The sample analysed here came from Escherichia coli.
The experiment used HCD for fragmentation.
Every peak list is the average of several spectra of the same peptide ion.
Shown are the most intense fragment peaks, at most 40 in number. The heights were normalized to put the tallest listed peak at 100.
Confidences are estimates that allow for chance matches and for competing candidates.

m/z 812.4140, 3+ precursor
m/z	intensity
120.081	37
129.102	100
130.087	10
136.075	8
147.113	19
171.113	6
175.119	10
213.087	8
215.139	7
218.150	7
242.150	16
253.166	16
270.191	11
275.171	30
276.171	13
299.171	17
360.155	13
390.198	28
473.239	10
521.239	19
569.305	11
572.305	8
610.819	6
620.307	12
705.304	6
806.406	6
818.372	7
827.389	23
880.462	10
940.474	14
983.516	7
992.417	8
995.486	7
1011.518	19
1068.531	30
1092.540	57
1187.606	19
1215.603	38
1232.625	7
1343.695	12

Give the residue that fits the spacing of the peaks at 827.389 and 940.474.
A difference of 113.085 is observed; it matches leucine or isoleucine (L/I), residue mass 113.084.

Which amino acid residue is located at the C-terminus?
The residue is lysine (K).

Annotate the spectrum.
y1 +K: 147.11
y2 +A: 218.15
y3 +G: 275.17
y4 +N(+0.98): 390.20
y5 +M: 521.24
y6 +V: 620.31
y8 +FI: 880.46
y9 +D: 995.49
y10 +P: 1092.54
y11(2+) +K: 610.82
b2 +IR: 270.19
b5 +PSD: 569.31
b7 +EE: 827.39
b8 +L: 940.47
b9 +A: 1011.52
b10 +G: 1068.53
b11 +F: 1215.60
b12 +K: 1343.70
y1-H2O: 129.10
y1-NH3: 130.09
b2-NH3: 253.17
b3-H2O(2+): 175.12
a9: 983.52
a11: 1187.61
precursor-H2O(3+): 806.41
PD internal: 213.09
LAG internal: 242.15
FK internal: 276.17
PDF internal: 360.16
PDFI internal: 473.24
PDFIV internal: 572.31
immonium F: 120.08

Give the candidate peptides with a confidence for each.
IRPSDEELAGFKPDFIVMN(+0.98)GAK (confidence 0.99)

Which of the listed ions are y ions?
y1, y2, y3, y4, y5, y6, y8, y9, y10 and y11.

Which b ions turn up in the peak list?
b2, b5, b7, b8, b9, b10, b11 and b12.